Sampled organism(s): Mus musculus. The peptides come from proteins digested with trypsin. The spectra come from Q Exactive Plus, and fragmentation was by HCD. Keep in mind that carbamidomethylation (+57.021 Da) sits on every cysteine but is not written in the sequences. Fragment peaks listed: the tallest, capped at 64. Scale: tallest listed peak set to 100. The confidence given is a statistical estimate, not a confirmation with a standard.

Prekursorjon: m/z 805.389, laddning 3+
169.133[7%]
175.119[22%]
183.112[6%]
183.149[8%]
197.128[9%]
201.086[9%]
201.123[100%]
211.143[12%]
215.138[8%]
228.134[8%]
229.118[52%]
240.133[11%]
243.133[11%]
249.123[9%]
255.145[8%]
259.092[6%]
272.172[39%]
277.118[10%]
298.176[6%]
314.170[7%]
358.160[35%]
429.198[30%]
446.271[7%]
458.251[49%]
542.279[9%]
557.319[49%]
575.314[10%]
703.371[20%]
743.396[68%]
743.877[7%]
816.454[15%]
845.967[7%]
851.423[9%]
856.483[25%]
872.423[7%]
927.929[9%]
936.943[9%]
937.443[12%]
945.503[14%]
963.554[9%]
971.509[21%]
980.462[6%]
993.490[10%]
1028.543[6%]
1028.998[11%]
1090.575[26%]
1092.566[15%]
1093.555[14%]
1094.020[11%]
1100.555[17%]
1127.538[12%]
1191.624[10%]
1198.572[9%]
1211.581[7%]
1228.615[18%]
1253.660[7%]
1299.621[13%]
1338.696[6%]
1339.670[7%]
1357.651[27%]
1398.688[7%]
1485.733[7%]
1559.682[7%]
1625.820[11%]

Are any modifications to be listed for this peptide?
None.

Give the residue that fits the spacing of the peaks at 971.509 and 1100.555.
Taking the difference yields 129.046, in agreement with glutamate (E), residue mass 129.043.

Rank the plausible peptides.
DLEALEEEKEQEDLWVWPR
Match confidence: firm, 99%
Could also be: none close

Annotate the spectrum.
- y1, 175.119
- int EA, 201.086
- a2, 201.123
- int LE-CO, 215.138
- b2, 229.118
- int LE, 243.133
- y2-NH3, 255.145
- int EE, 259.092
- y2, 272.172
- int LEA, 314.170
- b3, 358.160
- b4, 429.198
- y3, 458.251
- b5, 542.279
- y4, 557.319
- y5, 743.396
- y6, 856.483
- y13^2, 872.423
- y14-H2O^2, 927.929
- y14^2, 936.943
- y14^2 isotope, 937.443
- y7, 971.509
- y15^2, 993.490
- y16^2, 1028.998
- y8, 1100.555
- y9-NH3, 1211.581
- y9, 1228.615
- y10, 1357.651
- y11, 1485.733

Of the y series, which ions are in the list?
y1, y2, y3, y4, y5, y6, y7, y8, y9, y10, y11, y13, y14, y15 and y16.

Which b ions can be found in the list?
b2, b3, b4 and b5.

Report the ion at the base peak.
You are looking at a2 at m/z 201.123, which corresponds to the first 2 residues (DL), charge 1+, minus CO.

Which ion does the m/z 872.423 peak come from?
The peak at m/z 872.423 is the ion y13^2, which here means the last 13 residues (EEKEQEDLWVWPR), charge 2+.